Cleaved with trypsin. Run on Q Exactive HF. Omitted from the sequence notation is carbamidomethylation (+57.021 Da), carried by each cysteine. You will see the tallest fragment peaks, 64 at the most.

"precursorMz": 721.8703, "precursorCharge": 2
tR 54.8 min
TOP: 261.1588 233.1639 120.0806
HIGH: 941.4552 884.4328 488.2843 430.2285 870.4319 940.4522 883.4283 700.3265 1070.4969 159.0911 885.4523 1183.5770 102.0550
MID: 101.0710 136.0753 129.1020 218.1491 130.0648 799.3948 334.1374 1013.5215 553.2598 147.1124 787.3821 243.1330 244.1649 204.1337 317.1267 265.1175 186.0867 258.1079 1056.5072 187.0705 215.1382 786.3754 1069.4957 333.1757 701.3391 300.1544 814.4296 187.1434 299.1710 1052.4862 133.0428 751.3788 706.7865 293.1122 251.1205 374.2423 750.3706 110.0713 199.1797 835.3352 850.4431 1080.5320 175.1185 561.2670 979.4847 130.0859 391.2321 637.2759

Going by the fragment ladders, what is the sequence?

The precursor m/z of 721.8703 at charge 2+ translates to a neutral mass of 1441.726 Da.

Reading the y ions from the C-terminus, with water plus a proton (19.018) as the start:
y1 147.1124: +128.0946 = K
y2 218.1491: +71.0367 = A
y3 333.1757: +115.0266 = D
y4 430.2285: +97.0528 = P
y5 561.2670: +131.0385 = M
y7 786.3754: +225.1084 = perhaps P + Q (order unknown)
y8 883.4283: +97.0529 = P
y9 940.4522: +57.0239 = G
y10 1069.4957: +129.0435 = E
MH+ exceeds the last y ion by 373.24, corresponding to a gap of unknown composition

The b ladder begins at 1.007 (a proton) and is read from the N-terminus:
b2 261.1588: +260.1515 = perhaps F + L/I (order unknown)
b3 374.2423: +113.0835 = L/I

These singly charged ions give only part of the sequence: {260.1515}LEGP{225.1084}MPDAK. L stands for leucine or isoleucine, which have the same mass.

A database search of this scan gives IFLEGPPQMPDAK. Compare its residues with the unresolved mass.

260.1515 Da is IF, whose residues add up to 260.152.
225.1084 Da is PQ, whose residues add up to 225.111.
Total: 1441.728 Da calculated, 1441.726 Da from the precursor.

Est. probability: 0.99
Ion assignments:
261.1588	b2
233.1639	a2
120.0806	F immonium
430.2285	y4
940.4522	y9
883.4283	y8
102.0550	E immonium
101.0710	Q immonium
129.1020	y1-H2O
218.1491	y2
147.1124	y1
786.3754	y7
1069.4957	y10
333.1757	y3
300.1544	int(LEG)
374.2423	b3
561.2670	y5
130.0859	y1-NH3